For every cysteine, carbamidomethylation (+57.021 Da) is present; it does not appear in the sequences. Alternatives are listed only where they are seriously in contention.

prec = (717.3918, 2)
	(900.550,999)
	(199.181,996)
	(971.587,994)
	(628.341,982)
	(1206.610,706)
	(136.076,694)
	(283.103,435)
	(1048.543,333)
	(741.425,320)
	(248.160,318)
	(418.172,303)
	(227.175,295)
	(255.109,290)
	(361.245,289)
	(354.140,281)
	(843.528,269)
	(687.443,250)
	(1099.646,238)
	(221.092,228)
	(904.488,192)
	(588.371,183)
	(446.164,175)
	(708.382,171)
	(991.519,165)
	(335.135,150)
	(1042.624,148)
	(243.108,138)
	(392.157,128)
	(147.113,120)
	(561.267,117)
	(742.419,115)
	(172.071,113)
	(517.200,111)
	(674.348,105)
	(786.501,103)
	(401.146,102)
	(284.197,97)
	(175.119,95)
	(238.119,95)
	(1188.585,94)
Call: YGNGAAGGVVNIITK [99%]
Mods: none; Chemical formula: C63H104N18O20; Calculated mass: 1432.7674 Da; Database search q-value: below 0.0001; Observed mass: 1432.769 Da; Order not fixed by the main ion series: Y1-G2, N11-I12
Labelled peaks: y1 147.11, y2 248.16, y3 361.25, y5 588.37, y6 687.44, y7 786.50, y8 843.53, y9 900.55, y10 971.59, y11 1042.62, y12 1099.65, b2 221.09, b3 335.14, b4 392.16, b5-NH3 446.16, b6-NH3 517.20, prec-H2O^2+ 708.38, internal GN 172.07, internal NGA 243.11, Y immonium 136.08
Looks chimeric with: IIGTGSYLPEQVR/2 at m/z 716.89, with y1 175.12, b2 227.18, b3 284.20, y5 628.34, y6 741.43, y7 904.49, y8 991.52, y9 1048.54, y11 1206.61

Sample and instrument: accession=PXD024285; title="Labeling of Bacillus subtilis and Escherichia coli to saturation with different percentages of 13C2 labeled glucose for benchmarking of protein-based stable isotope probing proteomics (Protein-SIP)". The study's record names Escherichia coli and Bacillus subtilis subsp. subtilis 6051-HGW. Sample details: strain: K12; material: cells; medium: M9 minimal medium with glucose; treatment: glucose-2-13C labeling; dose: 0% 13C2 glucose (natural abundance). Enzyme used for proteolysis: trypsin. The spectra come from Q Exactive Plus, and fragmentation was by HCD.